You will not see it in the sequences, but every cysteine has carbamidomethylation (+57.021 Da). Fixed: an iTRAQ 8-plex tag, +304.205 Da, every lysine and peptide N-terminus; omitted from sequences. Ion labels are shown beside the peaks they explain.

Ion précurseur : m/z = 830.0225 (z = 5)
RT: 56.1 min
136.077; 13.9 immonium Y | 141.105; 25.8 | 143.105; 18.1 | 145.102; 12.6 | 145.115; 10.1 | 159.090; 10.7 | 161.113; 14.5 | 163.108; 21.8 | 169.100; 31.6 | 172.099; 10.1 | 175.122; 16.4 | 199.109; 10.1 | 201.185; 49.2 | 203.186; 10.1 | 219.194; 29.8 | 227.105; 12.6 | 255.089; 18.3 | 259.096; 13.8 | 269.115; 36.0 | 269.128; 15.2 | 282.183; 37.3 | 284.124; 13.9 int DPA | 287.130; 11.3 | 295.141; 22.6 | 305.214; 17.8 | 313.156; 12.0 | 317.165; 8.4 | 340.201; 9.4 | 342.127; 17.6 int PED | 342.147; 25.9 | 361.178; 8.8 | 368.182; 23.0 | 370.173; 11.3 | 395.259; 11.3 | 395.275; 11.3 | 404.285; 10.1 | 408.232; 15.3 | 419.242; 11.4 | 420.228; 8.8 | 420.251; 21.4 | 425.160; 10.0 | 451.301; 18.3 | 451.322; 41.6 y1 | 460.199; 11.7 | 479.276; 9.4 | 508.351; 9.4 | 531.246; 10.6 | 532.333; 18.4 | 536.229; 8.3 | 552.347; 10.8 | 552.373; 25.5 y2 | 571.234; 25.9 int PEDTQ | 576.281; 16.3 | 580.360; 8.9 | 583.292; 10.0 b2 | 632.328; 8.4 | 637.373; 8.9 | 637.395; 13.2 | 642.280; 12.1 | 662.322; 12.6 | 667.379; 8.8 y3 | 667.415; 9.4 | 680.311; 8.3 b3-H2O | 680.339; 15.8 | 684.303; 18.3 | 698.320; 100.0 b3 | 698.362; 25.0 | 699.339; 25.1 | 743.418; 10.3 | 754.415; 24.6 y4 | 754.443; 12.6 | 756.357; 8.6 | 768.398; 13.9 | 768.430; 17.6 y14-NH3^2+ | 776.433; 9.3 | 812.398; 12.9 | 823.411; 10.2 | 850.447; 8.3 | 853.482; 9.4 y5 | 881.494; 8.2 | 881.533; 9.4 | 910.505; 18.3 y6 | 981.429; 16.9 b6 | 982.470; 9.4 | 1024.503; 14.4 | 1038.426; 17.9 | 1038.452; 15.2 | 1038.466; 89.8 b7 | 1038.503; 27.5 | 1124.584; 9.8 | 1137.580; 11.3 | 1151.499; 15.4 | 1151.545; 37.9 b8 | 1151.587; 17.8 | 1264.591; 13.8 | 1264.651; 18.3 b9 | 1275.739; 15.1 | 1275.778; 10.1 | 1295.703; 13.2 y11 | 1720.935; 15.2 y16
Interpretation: DYDPADGIIFFIAPEDTQIPAGSIGGGTLGVSDTK 90%
Modifications: only the fixed ones
Chemical formula: C172[13C]14H289N43[15N]2O61
Theoretical neutral mass: 4145.1306 Da
Bond coverage: 14 of 34
Neutral mass: 4145.076 Da

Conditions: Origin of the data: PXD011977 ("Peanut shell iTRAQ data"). Organism(s): Arachis hypogaea. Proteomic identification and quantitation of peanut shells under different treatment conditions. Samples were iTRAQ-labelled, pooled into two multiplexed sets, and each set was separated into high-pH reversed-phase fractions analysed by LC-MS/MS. Conditions of this sample: run type: fraction series; material: shell; extract: high-pH reversed-phase peptide fraction; itraq channels: mixed treatment conditions. The protein sample was treated with trypsin for digestion. Tandem mass spectra were obtained on TripleTOF 5600.